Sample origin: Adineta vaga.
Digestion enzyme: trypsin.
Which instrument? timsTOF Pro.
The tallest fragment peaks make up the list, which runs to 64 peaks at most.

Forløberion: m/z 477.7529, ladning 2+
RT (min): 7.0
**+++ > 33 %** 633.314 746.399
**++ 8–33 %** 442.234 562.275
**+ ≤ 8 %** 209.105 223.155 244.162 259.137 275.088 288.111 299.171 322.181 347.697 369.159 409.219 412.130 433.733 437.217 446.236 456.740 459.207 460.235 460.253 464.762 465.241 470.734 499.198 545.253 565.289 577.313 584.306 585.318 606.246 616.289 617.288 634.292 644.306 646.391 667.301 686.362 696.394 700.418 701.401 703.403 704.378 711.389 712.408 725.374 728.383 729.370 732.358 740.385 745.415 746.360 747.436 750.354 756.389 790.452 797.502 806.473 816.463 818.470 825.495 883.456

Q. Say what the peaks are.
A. 562.275: y4, 633.314: y5, 746.399: y6, 883.456: y7, 442.234: y7 2+, 209.105: b2, 322.181: b3, 667.301: b6, 545.253: y4-NH3, 616.289: y5-NH3, 729.370: y6-NH3, 299.171: LAN internal

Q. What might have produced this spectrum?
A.
- AHLANC(cam)LR (99%)

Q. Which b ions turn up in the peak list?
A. b2, b3 and b6.

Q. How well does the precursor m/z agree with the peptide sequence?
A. Theory gives m/z 477.7505; the error is then +4.9 ppm.

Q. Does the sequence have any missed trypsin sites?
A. No.

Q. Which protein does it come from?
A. Aminotransferase class I/classII large domain-containing protein (JYZ213_LOCUS34381, A0A818H5H3, Adineta steineri), residues 377 to 384 (shared; other genes: 6).